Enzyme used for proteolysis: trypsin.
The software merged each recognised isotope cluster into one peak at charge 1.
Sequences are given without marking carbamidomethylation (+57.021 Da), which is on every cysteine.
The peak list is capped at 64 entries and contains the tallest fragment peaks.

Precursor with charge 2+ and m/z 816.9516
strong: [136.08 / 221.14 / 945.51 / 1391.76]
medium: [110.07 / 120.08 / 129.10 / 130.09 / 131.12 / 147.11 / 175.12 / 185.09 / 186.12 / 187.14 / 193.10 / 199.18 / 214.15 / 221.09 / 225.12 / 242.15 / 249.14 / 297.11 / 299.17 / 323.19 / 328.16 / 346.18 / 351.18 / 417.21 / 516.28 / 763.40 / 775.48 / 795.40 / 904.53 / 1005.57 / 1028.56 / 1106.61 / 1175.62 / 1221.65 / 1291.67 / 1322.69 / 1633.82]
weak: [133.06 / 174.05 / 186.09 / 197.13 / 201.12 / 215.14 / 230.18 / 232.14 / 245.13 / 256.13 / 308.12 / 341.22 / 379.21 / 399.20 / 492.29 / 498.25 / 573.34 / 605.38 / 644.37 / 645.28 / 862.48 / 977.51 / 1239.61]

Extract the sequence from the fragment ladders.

The neutral mass is 1631.889 Da for the 2+ precursor at m/z 816.9516.

With water plus a proton (19.018) as the starting point, the y ladder from the C-terminus reads:
y1 175.12: +156.10 = R
y2 232.14: +57.02 = G
y4 492.29: +260.15 = a gap that fits F + L/I (order open)
y5 605.38: +113.09 = L/I
y7 775.48: +170.10 = a gap that fits A + V, or G + L/I (order open)
y8 904.53: +129.05 = E
y9 1005.57: +101.04 = T
y10 1106.61: +101.04 = T
y11 1221.65: +115.04 = D
y13 1391.76: +170.11 = a gap that fits A + V, or G + L/I (order open)
Subtract the last y ion from the whole peptide (MH+): 241.14 = a gap that fits L/I + Q (order open)

Stepping through the b ions from the N-terminus, beginning from a proton (1.007):
b2 242.15: +241.14 = a gap that fits L/I + Q (order open)
b3 299.17: +57.02 = G

Given the precursor mass, the b ion at 299.17 and the y ion at 1221.65 break bonds that are 113.08 apart: L/I

Combined: [241.14 Da]GLDTTE[170.10 Da]L[260.15 Da]GR. These steps give only the mass of each gap. L = Leu or Ile.

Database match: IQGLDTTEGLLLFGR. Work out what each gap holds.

- IQ: calculated 241.143, observed 241.14
- GL: calculated 170.106, observed 170.10
- LF: calculated 260.152, observed 260.15
Total: 1631.888 Da calculated, 1631.889 Da from the precursor.

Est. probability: 99%
Assignments:
- 120.08: imm. F
- 175.12: y1
- 214.15: a2
- 225.12: b2-NH3
- 232.14: y2
- 242.15: b2
- 299.17: b3
- 492.29: y4
- 605.38: y5
- 775.48: y7
- 904.53: y8
- 1005.57: y9
- 1106.61: y10
- 1221.65: y11
- 1391.76: y13